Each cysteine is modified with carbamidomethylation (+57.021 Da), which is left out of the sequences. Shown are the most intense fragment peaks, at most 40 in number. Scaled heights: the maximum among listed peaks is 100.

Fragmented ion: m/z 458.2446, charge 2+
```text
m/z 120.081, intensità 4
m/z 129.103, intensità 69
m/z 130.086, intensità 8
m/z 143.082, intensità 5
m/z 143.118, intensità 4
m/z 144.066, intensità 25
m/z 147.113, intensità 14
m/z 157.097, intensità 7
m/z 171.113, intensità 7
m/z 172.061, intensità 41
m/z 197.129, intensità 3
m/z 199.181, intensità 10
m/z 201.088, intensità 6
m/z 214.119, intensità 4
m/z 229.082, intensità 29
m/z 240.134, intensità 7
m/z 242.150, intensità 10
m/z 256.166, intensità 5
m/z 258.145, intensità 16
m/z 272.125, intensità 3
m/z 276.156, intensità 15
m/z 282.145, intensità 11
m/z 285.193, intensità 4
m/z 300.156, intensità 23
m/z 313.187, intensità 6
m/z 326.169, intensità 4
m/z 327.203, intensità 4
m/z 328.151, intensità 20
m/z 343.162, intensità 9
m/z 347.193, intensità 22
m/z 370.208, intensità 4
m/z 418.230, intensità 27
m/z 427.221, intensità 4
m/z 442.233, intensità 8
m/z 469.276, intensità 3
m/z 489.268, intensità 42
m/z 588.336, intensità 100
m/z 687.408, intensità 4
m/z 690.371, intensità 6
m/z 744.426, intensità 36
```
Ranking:
* (+42.01)-EGVVAAAEK (prob. 0.99)
Modified residues: acetylation on the N-terminus; Theoretical neutral mass: 914.4709 Da; Matched intensity: 90%; Bonds covered: 8 of 8
Interpreted peaks:
```text
m/z 120.081, intensità 4 (unknown)
m/z 129.103, intensità 69 (y1-H2O)
m/z 130.086, intensità 8 (y1-NH3)
m/z 143.082, intensità 5 (int(AA))
m/z 143.118, intensità 4 (int(VA-CO))
m/z 144.066, intensità 25 (a1)
m/z 147.113, intensità 14 (y1)
m/z 157.097, intensità 7 (int(GV))
m/z 171.113, intensità 7 (int(VA))
m/z 172.061, intensità 41 (b1)
m/z 197.129, intensità 3 (unknown)
m/z 199.181, intensità 10 (unknown)
m/z 201.088, intensità 6 (a2)
m/z 214.119, intensità 4 (int(AAA))
m/z 229.082, intensità 29 (b2)
m/z 240.134, intensità 7 (unknown)
m/z 242.150, intensità 10 (int(VAA))
m/z 256.166, intensità 5 (int(GVV))
m/z 258.145, intensità 16 (y2-H2O)
m/z 272.125, intensità 3 (int(AAE))
m/z 276.156, intensità 15 (y2)
m/z 282.145, intensità 11 (unknown)
m/z 285.193, intensità 4 (unknown)
m/z 300.156, intensità 23 (a3)
m/z 313.187, intensità 6 (int(VAAA))
m/z 326.169, intensità 4 (unknown)
m/z 327.203, intensità 4 (int(GVVA))
m/z 328.151, intensità 20 (b3)
m/z 343.162, intensità 9 (int(AAAE))
m/z 347.193, intensità 22 (y3)
m/z 370.208, intensità 4 (unknown)
m/z 418.230, intensità 27 (y4)
m/z 427.221, intensità 4 (b4)
m/z 442.233, intensità 8 (unknown)
m/z 469.276, intensità 3 (unknown)
m/z 489.268, intensità 42 (y5)
m/z 588.336, intensità 100 (y6)
m/z 687.408, intensità 4 (y7)
m/z 690.371, intensità 6 (unknown)
m/z 744.426, intensità 36 (y8)
```

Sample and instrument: The sample was prepared from Homo sapiens. Protein cleavage by trypsin. Fragmentation: HCD.